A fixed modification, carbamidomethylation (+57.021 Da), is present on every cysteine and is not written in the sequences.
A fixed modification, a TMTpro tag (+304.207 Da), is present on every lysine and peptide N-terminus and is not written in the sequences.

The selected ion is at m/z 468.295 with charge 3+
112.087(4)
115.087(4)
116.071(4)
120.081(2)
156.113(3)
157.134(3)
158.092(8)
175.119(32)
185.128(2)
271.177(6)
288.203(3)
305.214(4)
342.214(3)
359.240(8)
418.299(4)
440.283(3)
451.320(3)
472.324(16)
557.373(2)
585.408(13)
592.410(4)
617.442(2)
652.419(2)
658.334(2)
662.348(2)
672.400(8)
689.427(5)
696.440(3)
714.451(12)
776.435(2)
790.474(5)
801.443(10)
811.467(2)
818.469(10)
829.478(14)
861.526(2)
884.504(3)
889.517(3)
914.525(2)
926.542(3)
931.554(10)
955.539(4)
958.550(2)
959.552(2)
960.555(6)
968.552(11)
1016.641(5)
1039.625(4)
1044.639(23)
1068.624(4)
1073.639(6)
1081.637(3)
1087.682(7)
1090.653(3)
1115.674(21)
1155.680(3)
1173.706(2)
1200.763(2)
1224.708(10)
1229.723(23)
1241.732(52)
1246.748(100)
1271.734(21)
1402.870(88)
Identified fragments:
- y1 +R, 175.119
- y2 +L, 288.203
- y3 +A, 359.240
- y4 +L, 472.324
- y5 +I, 585.408
- y6 +E, 714.451
- y7 +D, 829.478
- b1 +L, 418.299
- b3 +RD, 689.427
- b4 +E, 818.469
- b5 +I, 931.554
- b6 +L, 1044.639
- b7 +A, 1115.674
- y1-NH3, 158.092
- y2-NH3, 271.177
- y3-NH3, 342.214
- y6-H2O, 696.440
- y7-H2O, 811.467
- y8-NH3, 968.552
- b2-NH3, 557.373
- b3-NH3, 672.400
- b4-NH3, 801.443
- b5-NH3, 914.525
- a4, 790.474
- a6, 1016.641
- a7, 1087.682
- precursor, 1402.870
- imm(R-NH3), 112.087
- intact tag, 305.214
Leading candidate: LRDEILALR, 0.99
Elemental formula: C56[13C]7H112N16[15N]2O17
Monoisotopic mass: 1401.8628 Da
Intensity explained: 53%
Protein's organism: Rattus norvegicus
Observed mass: 1401.863 Da
Stretches of unproven order: none

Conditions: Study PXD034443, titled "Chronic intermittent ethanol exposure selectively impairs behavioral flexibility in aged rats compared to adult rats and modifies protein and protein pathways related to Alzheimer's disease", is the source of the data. organism=Rattus norvegicus. Sample conditions: material: hippocampus; time: young adult (8 weeks old at start); tmt mix: ethanol gavage and water gavage rats; fraction: 5. Digest: trypsin. Instrument: Q Exactive HF.